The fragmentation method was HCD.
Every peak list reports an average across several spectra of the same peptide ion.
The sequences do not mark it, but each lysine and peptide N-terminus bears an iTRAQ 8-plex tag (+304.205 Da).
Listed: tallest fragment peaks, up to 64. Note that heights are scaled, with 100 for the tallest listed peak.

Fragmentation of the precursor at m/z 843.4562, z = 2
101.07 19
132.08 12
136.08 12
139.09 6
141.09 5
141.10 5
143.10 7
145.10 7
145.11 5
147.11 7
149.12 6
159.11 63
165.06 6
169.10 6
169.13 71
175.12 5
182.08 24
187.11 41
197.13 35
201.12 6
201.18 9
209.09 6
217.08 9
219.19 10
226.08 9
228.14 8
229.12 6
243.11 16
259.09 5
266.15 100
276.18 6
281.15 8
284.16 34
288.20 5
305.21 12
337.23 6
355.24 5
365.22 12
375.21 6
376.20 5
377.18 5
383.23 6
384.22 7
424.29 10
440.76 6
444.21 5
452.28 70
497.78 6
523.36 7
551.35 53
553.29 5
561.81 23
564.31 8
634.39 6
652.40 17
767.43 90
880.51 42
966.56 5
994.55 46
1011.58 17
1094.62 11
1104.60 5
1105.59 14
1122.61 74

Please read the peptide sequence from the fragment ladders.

The precursor at m/z 843.4562, charge 2+, has a neutral mass of 1684.898 Da.

With water plus a proton (19.018) as the starting point, the y ladder from the C-terminus reads:
y1 182.08: +163.06 = Y
y2 281.15: +99.07 = V
y 564.31: +283.16 = a stretch that the mass alone does not identify
Interval from the last y ion to the full peptide (MH+): 1121.60 = a stretch that the mass alone does not identify

With a proton (1.007) as the starting point, the b ladder from the N-terminus reads:
b1 452.28: +451.27 = F with the terminal +304.21
b2 551.35: +99.07 = V
b3 652.40: +101.05 = T
b4 767.43: +115.03 = D
b5 880.51: +113.08 = L/I
b6 994.55: +114.04 = N
b7 1122.61: +128.06 = Q

These singly charged ions give only part of the sequence: FVTDLNQ[gap 283.16]VY. L = Leu or Ile.

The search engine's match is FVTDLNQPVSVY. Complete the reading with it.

- PVS: calculated 283.153, observed 283.16
The peptide's calculated mass is 1684.898 Da.

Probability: 99%
Annotation:
- y1, 182.08
- y2, 281.15
- y5, 564.31
- b1, 452.28
- b2, 551.35
- b3, 652.40
- b4, 767.43
- b5, 880.51
- b6, 994.55
- b7, 1122.61
- b3-18, 634.39
- b7-18, 1104.60
- b7-17, 1105.59
- a1, 424.29
- a2, 523.36
- a6, 966.56
- a7, 1094.62
- internal VS-28, 159.11
- internal VS-18, 169.10
- internal PV-28, 169.13
- internal VS, 187.11
- internal PV, 197.13
- internal VT, 201.12
- internal TD, 217.08
- internal LN, 228.14
- internal DL, 229.12
- internal NQ, 243.11
- internal PVS-18, 266.15
- internal PVS, 284.16
- internal PVSV, 383.23
- internal TDLN, 444.21
- imm. Q, 101.07
- imm. Y, 136.08
- intact tag, 305.21